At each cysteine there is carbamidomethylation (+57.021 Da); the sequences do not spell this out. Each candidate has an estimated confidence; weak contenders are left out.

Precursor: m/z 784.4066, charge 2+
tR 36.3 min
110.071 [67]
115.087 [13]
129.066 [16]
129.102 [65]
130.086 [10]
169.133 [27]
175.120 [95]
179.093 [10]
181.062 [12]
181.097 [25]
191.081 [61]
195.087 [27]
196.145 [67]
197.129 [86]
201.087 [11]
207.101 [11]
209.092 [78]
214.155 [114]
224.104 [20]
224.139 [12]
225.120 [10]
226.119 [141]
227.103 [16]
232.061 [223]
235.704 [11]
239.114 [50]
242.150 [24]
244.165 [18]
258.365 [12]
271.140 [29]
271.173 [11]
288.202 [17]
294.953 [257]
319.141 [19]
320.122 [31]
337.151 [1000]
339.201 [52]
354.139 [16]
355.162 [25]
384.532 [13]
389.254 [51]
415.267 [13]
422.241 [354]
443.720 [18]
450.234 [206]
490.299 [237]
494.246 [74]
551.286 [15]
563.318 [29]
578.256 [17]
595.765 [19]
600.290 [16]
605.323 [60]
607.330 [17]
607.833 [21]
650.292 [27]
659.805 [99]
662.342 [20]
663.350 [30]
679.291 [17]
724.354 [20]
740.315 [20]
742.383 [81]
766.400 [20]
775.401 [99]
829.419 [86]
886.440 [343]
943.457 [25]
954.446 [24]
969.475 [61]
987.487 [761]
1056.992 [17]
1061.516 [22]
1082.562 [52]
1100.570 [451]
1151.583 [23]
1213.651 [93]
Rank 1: EPQIITGSHDTTIR, 0.99
Modified residues: none
Elemental formula: C66H110N20O24
Mass error: -1.0 ppm
Bond coverage: 12 of 13
Taxon: Homo sapiens
Order not fixed by the main ion series: E1-P2
Ions assigned:
110.07 → imm H
175.12 → y1
209.09 → b2-H2O
214.16 → internal QI-CO
226.12 → internal PQ
227.10 → b2
242.15 → internal QI
271.17 → y2-NH3
288.20 → y2
337.15 → b3-H2O
339.20 → internal PQI
354.14 → internal HDT
355.16 → b3
389.25 → y3
443.72 → y8++
450.23 → b4-H2O
490.30 → y4
494.25 → y9++
563.32 → b5-H2O
605.32 → y5
607.33 → y11++
607.83 → y11++ isotope
742.38 → y6
775.40 → p-H2O++
829.42 → y7
886.44 → y8
969.48 → y9-H2O
987.49 → y9
1082.56 → y10-H2O
1100.57 → y10
1213.65 → y11

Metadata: Organism(s): Homo sapiens. Fragmentation: HCD.